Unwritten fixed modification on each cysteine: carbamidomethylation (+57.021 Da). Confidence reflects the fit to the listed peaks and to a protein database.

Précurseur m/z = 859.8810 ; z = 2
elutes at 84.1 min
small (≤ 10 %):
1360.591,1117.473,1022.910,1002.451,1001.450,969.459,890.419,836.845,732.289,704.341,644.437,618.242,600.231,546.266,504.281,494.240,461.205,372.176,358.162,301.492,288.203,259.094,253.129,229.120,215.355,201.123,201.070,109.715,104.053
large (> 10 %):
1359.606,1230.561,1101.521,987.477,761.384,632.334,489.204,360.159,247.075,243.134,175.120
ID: MDLEENPEEQSEIR
P(correct): 0.99
Modified residues: none; Formula: C69H111N19O30S; Monoisotopic mass: 1717.7465 Da; Precursor error: +0.6 ppm; Explained intensity: 86%; Cleavages seen: 11 of 13; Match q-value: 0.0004; From protein: Zinc finger and BTB domain-containing protein 1 (PPP1R36, F1NNE5); Residues: 485-498; Order taken from the database: M1-D2, S11-E12
Assignments:
M immonium	104.05
y(1)	175.12
internal DL-CO	201.12
internal DL	229.12
internal LE	243.13
b(2)	247.08
internal EE	259.09
y(2)	288.20
internal DLE	358.16
b(3)	360.16
internal LEE	372.18
a(4)	461.21
b(4)	489.20
y(8)²⁺	494.24
y(4)	504.28
b(5)-H2O	600.23
b(5)	618.24
y(5)	632.33
b(6)	732.29
y(6)	761.38
y(7)	890.42
y(8)-H2O	969.46
y(8)	987.48
y(9)	1101.52
y(10)	1230.56
y(11)	1359.61

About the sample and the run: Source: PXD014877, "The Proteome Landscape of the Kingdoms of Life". The sample: organism: Gallus gallus; fraction: high-pH fraction 7. Proteolysis was carried out with trypsin. Tandem mass spectra were obtained on Q Exactive by means of HCD fragmentation.